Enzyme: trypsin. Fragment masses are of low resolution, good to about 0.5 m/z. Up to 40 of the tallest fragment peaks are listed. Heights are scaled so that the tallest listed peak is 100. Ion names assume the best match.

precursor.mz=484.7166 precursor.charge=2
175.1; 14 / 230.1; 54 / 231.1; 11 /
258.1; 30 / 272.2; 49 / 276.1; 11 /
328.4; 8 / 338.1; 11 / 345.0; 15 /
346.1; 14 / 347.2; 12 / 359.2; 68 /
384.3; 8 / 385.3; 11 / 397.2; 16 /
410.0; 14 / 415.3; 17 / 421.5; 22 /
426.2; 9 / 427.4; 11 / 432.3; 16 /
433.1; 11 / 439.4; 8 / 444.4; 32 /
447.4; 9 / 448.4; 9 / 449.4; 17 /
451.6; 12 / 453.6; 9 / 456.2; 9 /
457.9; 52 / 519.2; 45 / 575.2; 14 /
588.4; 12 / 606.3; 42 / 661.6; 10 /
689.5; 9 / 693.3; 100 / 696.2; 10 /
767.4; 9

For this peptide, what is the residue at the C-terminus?
The residue is arginine (R).

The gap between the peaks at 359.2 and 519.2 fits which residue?
The distance between the peaks is 160.0, which fits the residue mass of cysteine (C) with carbamidomethylation, 160.0.

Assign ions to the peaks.
175.1	y(1)
272.2	y(2)
359.2	y(3)
519.2	y(4)
606.3	y(5)
693.3	y(6)
276.1	b(2)
258.1	b(2)-H2O

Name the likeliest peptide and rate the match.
{"QFSSC(cam)SPR": "secure"}